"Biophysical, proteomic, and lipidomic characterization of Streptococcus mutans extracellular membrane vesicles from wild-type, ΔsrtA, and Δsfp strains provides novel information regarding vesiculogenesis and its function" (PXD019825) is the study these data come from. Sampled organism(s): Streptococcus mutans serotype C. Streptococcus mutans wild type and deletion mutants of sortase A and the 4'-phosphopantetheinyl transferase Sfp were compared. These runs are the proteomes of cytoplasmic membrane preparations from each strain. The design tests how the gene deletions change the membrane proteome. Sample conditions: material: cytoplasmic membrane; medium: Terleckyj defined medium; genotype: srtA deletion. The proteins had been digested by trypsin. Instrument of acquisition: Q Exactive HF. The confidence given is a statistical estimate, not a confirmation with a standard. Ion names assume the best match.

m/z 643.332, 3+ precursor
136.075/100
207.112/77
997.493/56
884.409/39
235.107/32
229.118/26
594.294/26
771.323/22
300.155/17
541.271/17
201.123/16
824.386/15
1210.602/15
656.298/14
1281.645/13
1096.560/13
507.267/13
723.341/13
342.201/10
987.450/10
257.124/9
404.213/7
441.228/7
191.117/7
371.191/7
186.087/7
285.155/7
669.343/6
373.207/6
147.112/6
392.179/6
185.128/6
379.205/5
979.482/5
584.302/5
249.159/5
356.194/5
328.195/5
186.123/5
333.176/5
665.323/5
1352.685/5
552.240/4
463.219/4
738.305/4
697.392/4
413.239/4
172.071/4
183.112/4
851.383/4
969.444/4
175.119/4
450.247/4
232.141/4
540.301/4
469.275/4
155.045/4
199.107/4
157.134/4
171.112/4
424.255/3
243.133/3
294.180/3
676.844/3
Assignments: 147.112 y1 | 333.176 y3 | 404.213 y4 | 541.271 y5 | 656.298 y6 | 771.323 y7 | 884.409 y8 | 997.493 y9 | 1096.560 y10 | 1210.602 y11 | 1281.645 y12 | 1352.685 y13 | 676.844 y13²⁺ | 235.107 b2 | 463.219 b4 | 979.482 y9-H2O | 207.112 a2 | 157.134 internal LA-CO | 185.128 internal LA | 186.087 internal AN | 201.123 internal LD-CO | 229.118 internal LD | 257.124 internal AAN | 285.155 internal ANV | 300.155 internal DLA | 342.201 internal LDL | 356.194 internal AANV | 371.191 internal DLAA | 392.179 internal YLD | 413.239 internal LDLA | 136.075 Y immonium
Hits:
- AYLDLAANVLLDDHAGEK - 99%
Monoisotopic mass: 1926.9687 Da
Intensity explained: 73%
Bond coverage: 14 of 17
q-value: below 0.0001
Measured neutral mass: 1926.974 Da
Order not fixed by the main ion series: A1-Y2, L3-D4, G16-E17
Apparently also in the isolation window: GNPTLEVEVYTESGAFGR/3 at m/z 642.64, with 172.071 b2 | 175.119 y1 | 232.141 y2 | 379.205 y3 | 450.247 y4 | 507.267 y5 | 594.294 y6 | 723.341 y7 | 824.386 y8 | 987.450 y9